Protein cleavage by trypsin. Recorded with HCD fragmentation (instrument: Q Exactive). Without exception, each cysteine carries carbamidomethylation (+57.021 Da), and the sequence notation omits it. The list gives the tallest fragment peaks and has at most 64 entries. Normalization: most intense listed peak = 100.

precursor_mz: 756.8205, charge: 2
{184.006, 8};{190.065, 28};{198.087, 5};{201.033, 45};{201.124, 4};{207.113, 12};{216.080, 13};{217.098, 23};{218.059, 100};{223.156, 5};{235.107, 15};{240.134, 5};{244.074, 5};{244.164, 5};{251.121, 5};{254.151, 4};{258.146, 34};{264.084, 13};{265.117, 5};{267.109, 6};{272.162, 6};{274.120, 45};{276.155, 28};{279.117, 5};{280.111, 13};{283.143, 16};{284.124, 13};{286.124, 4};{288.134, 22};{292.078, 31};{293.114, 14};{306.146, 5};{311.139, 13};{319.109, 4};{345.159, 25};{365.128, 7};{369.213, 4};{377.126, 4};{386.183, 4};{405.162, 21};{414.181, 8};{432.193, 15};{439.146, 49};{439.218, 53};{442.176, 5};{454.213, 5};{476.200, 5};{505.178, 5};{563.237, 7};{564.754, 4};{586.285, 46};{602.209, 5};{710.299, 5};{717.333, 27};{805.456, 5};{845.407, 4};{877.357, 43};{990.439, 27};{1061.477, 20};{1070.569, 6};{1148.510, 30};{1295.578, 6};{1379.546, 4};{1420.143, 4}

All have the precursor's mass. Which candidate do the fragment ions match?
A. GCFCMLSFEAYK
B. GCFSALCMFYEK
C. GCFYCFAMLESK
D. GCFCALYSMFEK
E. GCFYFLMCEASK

Answer: B

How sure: very high, 99%
Peak identities: 190.07 a2+, 207.11 internal FS-CO, 217.10 internal FS-H2O, 218.06 b2+, 235.11 internal FS, 251.12 internal MF-CO, 254.15 internal SAL-H2O, 258.15 y2-H2O+, 264.08 internal CM-CO, 265.12 internal YE-CO, 272.16 internal SAL, 274.12 internal LC, 276.16 y2+, 279.12 internal MF, 283.14 internal FY-CO, 288.13 internal FSA-H2O, 292.08 internal CM, 293.11 internal YE, 306.15 internal FSA, 311.14 internal FY, 345.16 internal ALC, 365.13 b3+, 405.16 internal LCM, 432.19 internal SALC, 439.15 internal CMF, 439.22 y3+, 442.18 internal MFY, 476.20 internal ALCM, 586.29 y4+, 602.21 internal CMFY, 717.33 y5+, 877.36 y6+, 990.44 y7+, 1061.48 y8+, 1148.51 y9+, 1295.58 y10+